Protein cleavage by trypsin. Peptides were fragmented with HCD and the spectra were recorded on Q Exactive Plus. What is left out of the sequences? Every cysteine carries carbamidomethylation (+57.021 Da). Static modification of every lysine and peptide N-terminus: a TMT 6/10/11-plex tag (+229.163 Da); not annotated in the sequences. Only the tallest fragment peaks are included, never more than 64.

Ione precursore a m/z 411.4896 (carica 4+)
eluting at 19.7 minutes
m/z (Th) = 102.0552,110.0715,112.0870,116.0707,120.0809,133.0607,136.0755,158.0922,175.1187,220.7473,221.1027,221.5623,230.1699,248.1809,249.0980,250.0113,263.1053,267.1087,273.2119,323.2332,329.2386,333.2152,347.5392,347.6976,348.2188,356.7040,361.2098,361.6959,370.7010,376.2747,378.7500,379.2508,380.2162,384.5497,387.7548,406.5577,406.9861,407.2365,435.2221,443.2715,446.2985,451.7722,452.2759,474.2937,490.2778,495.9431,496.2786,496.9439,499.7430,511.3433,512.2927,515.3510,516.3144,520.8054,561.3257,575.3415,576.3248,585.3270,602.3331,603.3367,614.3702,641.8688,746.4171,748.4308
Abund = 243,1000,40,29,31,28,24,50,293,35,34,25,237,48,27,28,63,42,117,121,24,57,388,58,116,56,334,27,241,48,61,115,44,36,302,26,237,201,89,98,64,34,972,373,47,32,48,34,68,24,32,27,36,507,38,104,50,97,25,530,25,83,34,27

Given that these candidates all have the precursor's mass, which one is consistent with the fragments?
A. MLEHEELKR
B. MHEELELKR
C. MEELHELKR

A
Tally of matched b and y ions: 15 for A, 8 for B and 8 for C.

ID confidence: very high
Fragment matches:
E immonium: 102.0552
H immonium: 110.0715
R-NH3 immonium: 112.0870
y1-NH3: 158.0922
y1: 175.1187
cleaved tag: 230.1699
internal EH-H2O: 249.0980
internal EH: 267.1087
y3^2: 323.2332
a1: 333.2152
y6^3: 347.5392
b1: 361.2098
b4-H2O^2: 361.6959
b4^2: 370.7010
y4-H2O^2: 378.7500
y4^2: 387.7548
parent-H2O^4: 406.9861
parent-NH3^4: 407.2365
b5^2: 435.2221
y5-H2O^2: 443.2715
a2: 446.2985
y5^2: 452.2759
b2: 474.2937
b8^3: 490.2778
b6^2: 499.7430
y6-NH3^2: 512.2927
y2-NH3: 515.3510
y6^2: 520.8054
a3: 575.3415
y7-H2O^2: 576.3248
y7^2: 585.3270
b3: 603.3367
y8^2: 641.8688